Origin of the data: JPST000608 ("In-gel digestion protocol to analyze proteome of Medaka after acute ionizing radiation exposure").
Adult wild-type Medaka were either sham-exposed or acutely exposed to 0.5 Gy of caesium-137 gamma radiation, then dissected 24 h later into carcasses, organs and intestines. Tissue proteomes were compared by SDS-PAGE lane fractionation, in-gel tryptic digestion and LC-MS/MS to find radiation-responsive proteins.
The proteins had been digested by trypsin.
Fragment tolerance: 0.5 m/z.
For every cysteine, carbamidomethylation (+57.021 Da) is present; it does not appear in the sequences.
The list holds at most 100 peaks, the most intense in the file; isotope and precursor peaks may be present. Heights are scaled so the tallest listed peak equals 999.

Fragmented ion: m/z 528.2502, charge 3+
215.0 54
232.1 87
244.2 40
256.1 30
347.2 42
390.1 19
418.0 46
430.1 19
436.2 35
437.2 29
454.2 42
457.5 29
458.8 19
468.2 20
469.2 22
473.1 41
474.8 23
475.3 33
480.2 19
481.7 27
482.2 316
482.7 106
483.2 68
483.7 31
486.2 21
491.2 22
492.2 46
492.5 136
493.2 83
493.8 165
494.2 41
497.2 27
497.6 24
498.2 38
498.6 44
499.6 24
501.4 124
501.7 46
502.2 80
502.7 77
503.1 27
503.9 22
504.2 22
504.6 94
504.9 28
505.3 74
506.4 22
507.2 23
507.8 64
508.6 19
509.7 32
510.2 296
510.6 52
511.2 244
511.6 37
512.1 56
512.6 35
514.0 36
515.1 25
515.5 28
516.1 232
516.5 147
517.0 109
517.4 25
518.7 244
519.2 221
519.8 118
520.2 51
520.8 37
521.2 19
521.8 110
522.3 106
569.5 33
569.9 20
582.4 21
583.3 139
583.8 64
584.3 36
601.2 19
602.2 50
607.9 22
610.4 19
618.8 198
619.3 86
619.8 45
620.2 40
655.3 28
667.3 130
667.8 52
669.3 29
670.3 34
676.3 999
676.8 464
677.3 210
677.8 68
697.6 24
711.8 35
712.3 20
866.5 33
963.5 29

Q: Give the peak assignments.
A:
m/z 232.1: b2
m/z 244.2: y2
m/z 347.2: b3
m/z 418.0: b4
m/z 482.2: y9^2
m/z 501.4: y4-NH3 or b5-H2O
m/z 504.6: y14^3
m/z 519.2: b5
m/z 522.3: prec-H2O^3
m/z 583.3: y11^2
m/z 618.8: y12^2
m/z 676.3: y13^2
m/z 866.5: y8
m/z 963.5: y9

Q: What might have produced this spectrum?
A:
1. ACDATTPPGPPHHPK, probability 0.99

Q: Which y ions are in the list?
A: y2, y8, y9, y11, y12, y13 and y14.

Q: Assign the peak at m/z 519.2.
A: m/z 519.2 corresponds to b5, i.e. the first 5 residues (ACDAT), charge 1+.

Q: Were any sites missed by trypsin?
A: The peptide contains none.

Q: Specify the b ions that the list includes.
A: b2, b3, b4 and b5.